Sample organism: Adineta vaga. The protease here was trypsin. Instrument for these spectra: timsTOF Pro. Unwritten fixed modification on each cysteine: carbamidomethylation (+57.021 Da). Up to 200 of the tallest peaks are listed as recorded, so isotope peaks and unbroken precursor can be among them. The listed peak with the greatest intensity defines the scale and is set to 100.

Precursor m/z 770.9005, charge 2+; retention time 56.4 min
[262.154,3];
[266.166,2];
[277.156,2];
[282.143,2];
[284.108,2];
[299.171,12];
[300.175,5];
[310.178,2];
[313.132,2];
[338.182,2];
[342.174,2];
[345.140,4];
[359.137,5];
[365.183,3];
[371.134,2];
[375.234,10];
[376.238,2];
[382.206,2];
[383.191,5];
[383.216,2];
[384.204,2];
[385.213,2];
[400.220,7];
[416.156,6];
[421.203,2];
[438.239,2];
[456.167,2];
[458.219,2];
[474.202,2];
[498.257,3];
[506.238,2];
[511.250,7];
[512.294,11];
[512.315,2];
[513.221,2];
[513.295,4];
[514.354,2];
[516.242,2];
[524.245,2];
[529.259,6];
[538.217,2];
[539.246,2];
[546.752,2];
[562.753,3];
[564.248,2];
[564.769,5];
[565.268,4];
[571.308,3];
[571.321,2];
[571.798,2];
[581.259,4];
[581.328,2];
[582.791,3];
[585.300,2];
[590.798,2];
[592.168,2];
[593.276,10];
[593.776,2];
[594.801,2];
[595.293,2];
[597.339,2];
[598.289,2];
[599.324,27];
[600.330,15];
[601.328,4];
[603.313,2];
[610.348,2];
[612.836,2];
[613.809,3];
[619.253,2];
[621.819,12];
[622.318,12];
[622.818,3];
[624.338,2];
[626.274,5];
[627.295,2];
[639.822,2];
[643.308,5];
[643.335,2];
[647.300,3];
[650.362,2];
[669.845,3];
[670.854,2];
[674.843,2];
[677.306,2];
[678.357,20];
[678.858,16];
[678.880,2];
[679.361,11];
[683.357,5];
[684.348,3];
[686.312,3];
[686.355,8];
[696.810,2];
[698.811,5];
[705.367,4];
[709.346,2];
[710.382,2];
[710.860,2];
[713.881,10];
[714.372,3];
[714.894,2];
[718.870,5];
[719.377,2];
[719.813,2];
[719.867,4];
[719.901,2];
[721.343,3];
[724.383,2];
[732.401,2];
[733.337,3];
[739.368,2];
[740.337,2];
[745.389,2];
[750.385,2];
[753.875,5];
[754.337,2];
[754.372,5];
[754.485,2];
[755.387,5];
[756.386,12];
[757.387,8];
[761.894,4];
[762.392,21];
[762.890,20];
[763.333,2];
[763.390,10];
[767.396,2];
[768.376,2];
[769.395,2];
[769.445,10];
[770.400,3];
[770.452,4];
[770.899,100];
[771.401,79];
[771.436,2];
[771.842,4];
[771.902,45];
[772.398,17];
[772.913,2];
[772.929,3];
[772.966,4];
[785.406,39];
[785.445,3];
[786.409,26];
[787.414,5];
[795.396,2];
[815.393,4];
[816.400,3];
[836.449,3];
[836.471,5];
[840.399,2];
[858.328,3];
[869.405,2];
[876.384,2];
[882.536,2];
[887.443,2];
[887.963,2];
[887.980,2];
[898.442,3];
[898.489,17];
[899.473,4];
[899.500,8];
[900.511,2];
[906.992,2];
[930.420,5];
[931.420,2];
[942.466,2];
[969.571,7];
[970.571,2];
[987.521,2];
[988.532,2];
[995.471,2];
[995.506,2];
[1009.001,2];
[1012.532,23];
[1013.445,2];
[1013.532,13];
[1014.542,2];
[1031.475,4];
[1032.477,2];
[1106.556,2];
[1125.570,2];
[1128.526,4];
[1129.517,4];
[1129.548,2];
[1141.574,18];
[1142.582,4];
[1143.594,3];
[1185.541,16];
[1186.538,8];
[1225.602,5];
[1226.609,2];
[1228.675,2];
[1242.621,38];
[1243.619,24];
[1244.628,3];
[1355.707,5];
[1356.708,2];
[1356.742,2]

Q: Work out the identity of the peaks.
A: 262.15 -> y2+ +SR | 375.23 -> y3+ +L | 512.29 -> y4+ +H | 599.32 -> y5+ +S | 785.41 -> y6+ +W | 898.49 -> y7+ +L | 1012.53 -> y8+ +N | 1141.57 -> y9+ +E | 1242.62 -> y10+ +T | 621.82 -> y10++ | 1355.71 -> y11+ +I | 678.36 -> y11++ | 713.88 -> y12++ +A | 299.17 -> b3+ +NAI | 400.22 -> b4+ +T | 529.26 -> b5+ +E | 643.31 -> b6+ +N | 756.39 -> b7+ +L | 942.47 -> b8+ +W | 767.40 -> y6-H2O+ | 768.38 -> y6-NH3+ | 384.20 -> y6-H2O++ | 995.51 -> y8-NH3+ | 498.26 -> y8-NH3++ | 1225.60 -> y10-NH3+ | 669.85 -> y11-NH3++ | 705.37 -> y12-NH3++ | 282.14 -> b3-NH3+ | 382.21 -> b4-H2O+ | 383.19 -> b4-NH3+ | 511.25 -> b5-H2O+ | 626.27 -> b6-NH3+ | 739.37 -> b7-NH3+ | 674.84 -> b12-H2O++ | 761.89 -> precursor-H2O++ | 762.39 -> precursor-NH3++ | 770.90 -> precursor++ | 338.18 -> int(SHL) | 345.14 -> int(TEN) | 300.18 -> b3+ iso1 | 376.24 -> y3+ iso1 | 513.30 -> y4+ iso1 | 600.33 -> y5+ iso1 | 601.33 -> y5+ iso2 | 622.32 -> y10++ iso1 | 622.82 -> y10++ iso2 | 678.86 -> y11++ iso1 | 679.36 -> y11++ iso2 | 757.39 -> b7+ iso1 | 762.89 -> precursor-NH3++ iso1 | 763.39 -> precursor-NH3++ iso2 | 771.40 -> precursor++ iso1 | 771.90 -> precursor++ iso2 | 772.40 -> precursor++ iso3 | 786.41 -> y6+ iso1 | 787.41 -> y6+ iso2 | 899.50 -> y7+ iso1 | 900.51 -> y7+ iso2 | 1013.53 -> y8+ iso1 | 1014.54 -> y8+ iso2 | 1142.58 -> y9+ iso1 | 1143.59 -> y9+ iso2 | 1226.61 -> y10-NH3+ iso1 | 1243.62 -> y10+ iso1 | 1244.63 -> y10+ iso2 | 1356.71 -> y11+ iso1

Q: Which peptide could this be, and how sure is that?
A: NAITENLWSHLSR - 99%

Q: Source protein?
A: Aminopeptidase (XAT740_LOCUS37899, A0A815R143, Adineta ricciae), residues 535 to 547 (not unique: other genes encoding it, 2).

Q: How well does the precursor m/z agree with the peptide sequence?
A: The theoretical m/z is 770.8970, which gives an error of +4.6 ppm.